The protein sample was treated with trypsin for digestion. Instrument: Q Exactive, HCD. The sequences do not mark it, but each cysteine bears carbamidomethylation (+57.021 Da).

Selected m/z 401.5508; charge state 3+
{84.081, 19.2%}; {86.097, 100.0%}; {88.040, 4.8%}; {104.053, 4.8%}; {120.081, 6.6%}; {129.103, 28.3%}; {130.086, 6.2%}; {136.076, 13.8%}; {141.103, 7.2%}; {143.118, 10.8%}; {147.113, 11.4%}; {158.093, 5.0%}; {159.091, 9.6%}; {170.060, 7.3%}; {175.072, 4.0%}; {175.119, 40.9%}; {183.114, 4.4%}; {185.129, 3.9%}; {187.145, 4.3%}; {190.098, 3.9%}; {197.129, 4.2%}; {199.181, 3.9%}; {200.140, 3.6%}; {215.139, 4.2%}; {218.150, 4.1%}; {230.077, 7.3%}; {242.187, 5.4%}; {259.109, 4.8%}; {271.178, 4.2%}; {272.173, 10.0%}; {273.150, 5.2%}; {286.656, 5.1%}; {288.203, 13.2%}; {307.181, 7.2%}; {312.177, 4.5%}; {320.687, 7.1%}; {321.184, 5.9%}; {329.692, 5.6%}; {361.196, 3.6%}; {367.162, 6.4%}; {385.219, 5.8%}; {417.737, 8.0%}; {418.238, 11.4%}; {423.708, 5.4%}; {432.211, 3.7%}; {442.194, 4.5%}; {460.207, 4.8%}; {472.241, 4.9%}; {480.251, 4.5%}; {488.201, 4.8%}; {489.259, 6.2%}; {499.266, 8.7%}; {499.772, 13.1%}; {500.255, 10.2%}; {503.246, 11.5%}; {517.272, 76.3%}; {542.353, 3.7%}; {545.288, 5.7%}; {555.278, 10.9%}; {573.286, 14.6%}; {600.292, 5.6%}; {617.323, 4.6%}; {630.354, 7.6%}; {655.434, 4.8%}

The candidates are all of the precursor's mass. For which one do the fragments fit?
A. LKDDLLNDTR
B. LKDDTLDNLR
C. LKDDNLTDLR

Candidate B: LKDDTLDNLR. Per candidate, the matched b and y ions number 4 for A, 8 for B and 5 for C.

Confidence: 99%
Fragment ions: 175.119 is y1 | 288.203 is y2 | 517.272 is y4 | 630.354 is y5 | 545.288 is y9(2+) | 242.187 is b2 | 472.241 is b4 | 573.286 is b5 | 158.093 is y1-NH3 | 271.178 is y2-NH3 | 385.219 is y3-NH3 | 499.266 is y4-H2O | 555.278 is b5-H2O | 187.145 is internal TL-CO | 197.129 is internal TL-H2O | 215.139 is internal TL | 230.077 is internal DN | 460.207 is internal KDDT | 84.081 is immonium K-NH3 | 86.097 is immonium L/I | 88.040 is immonium D